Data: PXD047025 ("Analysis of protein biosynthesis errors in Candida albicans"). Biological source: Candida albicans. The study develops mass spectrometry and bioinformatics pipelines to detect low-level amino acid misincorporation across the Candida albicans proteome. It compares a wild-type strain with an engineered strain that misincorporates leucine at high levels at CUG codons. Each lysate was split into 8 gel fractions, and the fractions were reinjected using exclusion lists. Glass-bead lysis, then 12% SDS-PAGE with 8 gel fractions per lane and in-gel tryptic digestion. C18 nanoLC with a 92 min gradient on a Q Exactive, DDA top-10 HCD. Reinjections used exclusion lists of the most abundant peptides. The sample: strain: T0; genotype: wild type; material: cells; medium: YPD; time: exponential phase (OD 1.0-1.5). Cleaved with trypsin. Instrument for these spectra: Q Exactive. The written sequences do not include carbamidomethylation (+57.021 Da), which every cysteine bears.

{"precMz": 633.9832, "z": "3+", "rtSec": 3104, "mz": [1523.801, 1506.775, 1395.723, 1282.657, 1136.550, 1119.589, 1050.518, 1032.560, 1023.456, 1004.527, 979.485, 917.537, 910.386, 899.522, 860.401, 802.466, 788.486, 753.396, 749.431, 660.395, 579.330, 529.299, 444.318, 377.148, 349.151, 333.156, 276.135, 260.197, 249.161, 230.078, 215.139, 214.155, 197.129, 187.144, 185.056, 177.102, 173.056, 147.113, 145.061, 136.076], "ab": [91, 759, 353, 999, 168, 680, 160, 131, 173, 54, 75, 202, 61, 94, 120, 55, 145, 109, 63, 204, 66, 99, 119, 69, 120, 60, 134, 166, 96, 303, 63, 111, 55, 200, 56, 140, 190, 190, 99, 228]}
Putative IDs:
- DGGFQIYSDEKTDAIIK (near certain, 99%)
Mods: none
Molecular formula: C84H130N20O30
Theoretical neutral mass: 1898.9262 Da
Precursor error: +0.8 ppm
Bonds covered: 13 of 16
Source protein: Proteasome subunit alpha type (PUP2, Q59PZ1)
Species: Candida albicans
Stretches of unproven order: D1-G2, Q5-I6, T12-D13
Marked peaks: 1282.66 is y11, 1506.78 is y13-NH3, 1119.59 is y10, 230.08 is b3, 136.08 is immonium Y, 660.40 is y6, 917.54 is y8, 187.14 is y3++, 147.11 is y1, 173.06 is b2, 260.20 is y2, 788.49 is y7, 276.14 is FQ internal, 1032.56 is y9, 349.15 is a4, 444.32 is y4, 753.40 is y13-H2O++, 145.06 is a2, 899.52 is y8-H2O, 1523.80 is y13, 377.15 is b4, 333.16 is GFQ internal